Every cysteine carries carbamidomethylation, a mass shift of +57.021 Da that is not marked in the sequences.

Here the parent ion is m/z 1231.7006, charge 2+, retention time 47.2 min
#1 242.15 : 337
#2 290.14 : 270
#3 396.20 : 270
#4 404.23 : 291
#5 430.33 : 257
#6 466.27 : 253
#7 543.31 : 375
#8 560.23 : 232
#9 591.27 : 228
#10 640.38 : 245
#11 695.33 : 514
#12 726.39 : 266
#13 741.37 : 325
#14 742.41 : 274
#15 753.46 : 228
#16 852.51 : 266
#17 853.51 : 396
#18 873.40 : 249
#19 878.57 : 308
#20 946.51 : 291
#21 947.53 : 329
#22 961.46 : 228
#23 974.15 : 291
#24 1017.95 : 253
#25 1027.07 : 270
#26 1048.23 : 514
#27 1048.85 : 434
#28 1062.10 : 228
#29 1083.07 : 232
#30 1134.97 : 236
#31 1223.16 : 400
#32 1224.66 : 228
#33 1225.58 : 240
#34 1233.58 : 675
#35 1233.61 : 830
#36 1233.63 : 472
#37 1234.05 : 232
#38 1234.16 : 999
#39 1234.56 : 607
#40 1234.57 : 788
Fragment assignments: 290.14 y2 +DR; 242.15 b2 +LQ; 878.57 b8; 947.53 y21-H2O^2
Proposed peptide: LQVPIITIIVGEGASGGALGIGVGDR
Reliability: weak

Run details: Sample: Flavobacterium sp. F52. Experimental condition: strain: DSM2064 (UW101); material: whole cells; medium: minimal A medium with glucose. Proteins were cut into peptides with trypsin. Tandem mass spectra were obtained on Orbitrap Fusion.